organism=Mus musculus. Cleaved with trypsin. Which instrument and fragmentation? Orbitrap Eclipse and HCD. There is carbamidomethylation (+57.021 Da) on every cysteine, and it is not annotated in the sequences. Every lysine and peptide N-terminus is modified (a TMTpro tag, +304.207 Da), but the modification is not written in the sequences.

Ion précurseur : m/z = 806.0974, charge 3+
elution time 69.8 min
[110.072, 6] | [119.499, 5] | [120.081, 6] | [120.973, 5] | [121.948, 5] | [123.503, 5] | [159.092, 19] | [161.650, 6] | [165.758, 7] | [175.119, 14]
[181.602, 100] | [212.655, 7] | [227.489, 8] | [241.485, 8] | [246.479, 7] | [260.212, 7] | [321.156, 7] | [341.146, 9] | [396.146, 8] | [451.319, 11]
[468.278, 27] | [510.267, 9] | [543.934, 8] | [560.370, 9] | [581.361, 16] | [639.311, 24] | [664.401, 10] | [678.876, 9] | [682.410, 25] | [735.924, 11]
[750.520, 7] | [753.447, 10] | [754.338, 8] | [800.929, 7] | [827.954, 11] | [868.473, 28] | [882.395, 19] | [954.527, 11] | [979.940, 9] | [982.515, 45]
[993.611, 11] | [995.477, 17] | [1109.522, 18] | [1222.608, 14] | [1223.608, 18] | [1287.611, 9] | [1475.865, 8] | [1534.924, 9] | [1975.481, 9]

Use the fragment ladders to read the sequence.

The precursor at m/z 806.0974, charge 3+, has a neutral mass of 2415.270 Da.

y series, read from the C-terminus, beginning at water plus a proton (19.018):
y1 175.119: +156.101 = R
y(n) 510.267: +335.148 = an open gap
y(n) 639.311: +129.044 = E
y(n) 754.338: +115.027 = D
y(n) 882.395: +128.057 = Q
y(n) 995.477: +113.082 = L/I
y(n) 1109.522: +114.045 = N
y(n) 1222.608: +113.086 = L/I
Beyond the last y ion, up to the whole peptide (MH+): 1193.67 = an open gap

The b ions, taken from the N-terminus, build up from a proton (1.007):
b1 468.278: +467.271 = Y with the terminal +304.21
b2 581.361: +113.083 = L/I
b3 682.410: +101.049 = T
b4 753.447: +71.037 = A
b5 868.473: +115.026 = D
b6 982.515: +114.042 = N

The complement of y 1222.608 lies 212.16 from b 982.515: a gap that fits L/I + V (order open)

Reading, N- to C-terminus: YLTADN[gap 212.16]LNLQDE[gap 335.148]R (unresolved stretches are given as masses). L is written for L/I.

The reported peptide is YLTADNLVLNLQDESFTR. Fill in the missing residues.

The gap of 212.16 is LV, calculated 212.152.
The gap of 335.148 is SFT, calculated 335.148.
The peptide's calculated mass is 2415.261 Da.

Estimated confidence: firm
Peak assignments: [(120.081, "Imm-F"), (175.119, "y1"), (468.278, "b1"), (510.267, "y4"), (581.361, "b2"), (639.311, "y5"), (664.401, "b3-H2O"), (682.410, "b3"), (753.447, "b4"), (754.338, "y6"), (868.473, "b5"), (882.395, "y7"), (954.527, "a6"), (982.515, "b6"), (995.477, "y8"), (1109.522, "y9"), (1222.608, "y10"), (1223.608, "y10 M+1")]